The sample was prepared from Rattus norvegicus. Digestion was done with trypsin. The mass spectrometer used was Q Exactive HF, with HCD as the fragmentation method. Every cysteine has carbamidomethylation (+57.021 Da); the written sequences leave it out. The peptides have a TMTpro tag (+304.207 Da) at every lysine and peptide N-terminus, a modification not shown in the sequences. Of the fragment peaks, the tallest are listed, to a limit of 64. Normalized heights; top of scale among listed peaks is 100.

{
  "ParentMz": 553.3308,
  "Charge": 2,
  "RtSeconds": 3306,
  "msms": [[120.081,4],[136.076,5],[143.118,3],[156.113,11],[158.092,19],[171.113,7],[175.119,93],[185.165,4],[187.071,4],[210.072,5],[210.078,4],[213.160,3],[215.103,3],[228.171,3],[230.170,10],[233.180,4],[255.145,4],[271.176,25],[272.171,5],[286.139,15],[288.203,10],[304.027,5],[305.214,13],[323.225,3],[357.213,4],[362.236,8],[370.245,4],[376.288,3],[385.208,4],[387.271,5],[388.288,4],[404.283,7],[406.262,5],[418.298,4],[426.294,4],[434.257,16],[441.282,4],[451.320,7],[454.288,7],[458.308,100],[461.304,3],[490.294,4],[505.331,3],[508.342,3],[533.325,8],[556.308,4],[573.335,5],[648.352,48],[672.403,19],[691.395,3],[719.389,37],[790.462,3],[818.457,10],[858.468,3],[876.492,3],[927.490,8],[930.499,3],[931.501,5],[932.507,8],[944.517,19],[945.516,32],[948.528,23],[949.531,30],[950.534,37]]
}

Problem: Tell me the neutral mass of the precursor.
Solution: Neutral mass: 1104.647 Da; formula: (m/z − 1.00728) × 2.

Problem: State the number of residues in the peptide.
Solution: Length: 7 residues.

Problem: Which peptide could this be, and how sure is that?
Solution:
1. EVDAVLR (secure)

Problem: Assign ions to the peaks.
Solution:
int AV-CO	143.118
y1-NH3	158.092
int AV	171.113
y1	175.119
int VL-CO	185.165
int DA	187.071
int VL	213.160
int VD	215.103
y2-NH3	271.176
int VDA	286.139
y2	288.203
whole tag	305.214
y3-NH3	370.245
int VDAV	385.208
y3	387.271
a1	406.262
b1	434.257
y4-NH3	441.282
y4	458.308
a2	505.331
b2	533.325
y5-NH3	556.308
y5	573.335
b3	648.352
y6	672.403
a4	691.395
b4	719.389
a5	790.462
b5	818.457

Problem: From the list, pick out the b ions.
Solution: b1, b2, b3, b4 and b5.

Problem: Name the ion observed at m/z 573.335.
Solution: m/z 573.335 = y5; the last 5 residues (DAVLR), charge 1+.